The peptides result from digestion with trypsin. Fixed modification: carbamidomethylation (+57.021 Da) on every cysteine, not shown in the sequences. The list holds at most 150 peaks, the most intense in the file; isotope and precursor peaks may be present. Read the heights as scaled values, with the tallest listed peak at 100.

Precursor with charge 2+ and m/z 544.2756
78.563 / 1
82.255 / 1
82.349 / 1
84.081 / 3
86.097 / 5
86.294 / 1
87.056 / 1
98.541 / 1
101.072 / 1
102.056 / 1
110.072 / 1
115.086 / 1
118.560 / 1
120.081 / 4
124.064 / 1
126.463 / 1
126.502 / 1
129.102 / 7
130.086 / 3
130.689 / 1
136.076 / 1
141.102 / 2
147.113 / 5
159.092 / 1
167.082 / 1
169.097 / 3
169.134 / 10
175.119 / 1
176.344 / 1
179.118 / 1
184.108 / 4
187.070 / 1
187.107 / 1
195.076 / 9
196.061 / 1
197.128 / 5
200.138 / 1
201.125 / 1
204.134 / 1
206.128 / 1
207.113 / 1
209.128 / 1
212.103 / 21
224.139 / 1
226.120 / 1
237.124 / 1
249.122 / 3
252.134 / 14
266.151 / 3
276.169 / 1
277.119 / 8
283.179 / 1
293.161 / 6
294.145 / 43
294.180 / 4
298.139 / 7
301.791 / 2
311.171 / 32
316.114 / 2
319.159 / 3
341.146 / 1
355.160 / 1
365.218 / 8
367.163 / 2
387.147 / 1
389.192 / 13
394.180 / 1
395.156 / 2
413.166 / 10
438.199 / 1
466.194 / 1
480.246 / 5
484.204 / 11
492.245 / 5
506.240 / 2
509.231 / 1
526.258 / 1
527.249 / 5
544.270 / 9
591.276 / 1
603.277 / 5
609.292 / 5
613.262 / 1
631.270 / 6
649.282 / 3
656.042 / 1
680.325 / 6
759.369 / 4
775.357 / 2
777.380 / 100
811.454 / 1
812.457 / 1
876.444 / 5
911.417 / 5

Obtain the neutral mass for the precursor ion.
Neutral mass = 2 × (m/z − 1.00728) = 1086.537 Da.

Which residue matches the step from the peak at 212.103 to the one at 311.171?
With a residue mass of 99.068, valine (V) matches the gap of 99.068.

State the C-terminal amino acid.
Residue: lysine (K).

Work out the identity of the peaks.
imm. K-NH3: 84.081
a1: 87.056
imm. E: 102.056
imm. F: 120.081
y1-H2O: 129.102
y1-NH3: 130.086
internal PA-CO: 141.102
y1: 147.113
internal PA: 169.097
internal PV-CO: 169.134
a2: 184.108
internal DA: 187.070
b2-NH3: 195.076
internal PV: 197.128
b2: 212.103
y2-H2O: 276.169
a3: 283.179
b3-H2O: 293.161
b3-NH3: 294.145
y2: 294.180
internal PAE: 298.139
b3: 311.171
internal AED: 316.114
y3: 365.218
y7++: 389.192
internal PAED: 413.166
y4: 480.246
internal PAEDA: 484.204
b6-NH3: 591.276
y5: 609.292
internal PAEDAF: 631.270
y6: 680.325
y7-H2O: 759.369
y7: 777.380
y8: 876.444

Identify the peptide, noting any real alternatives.
1. NPVPAEDAFK (99%)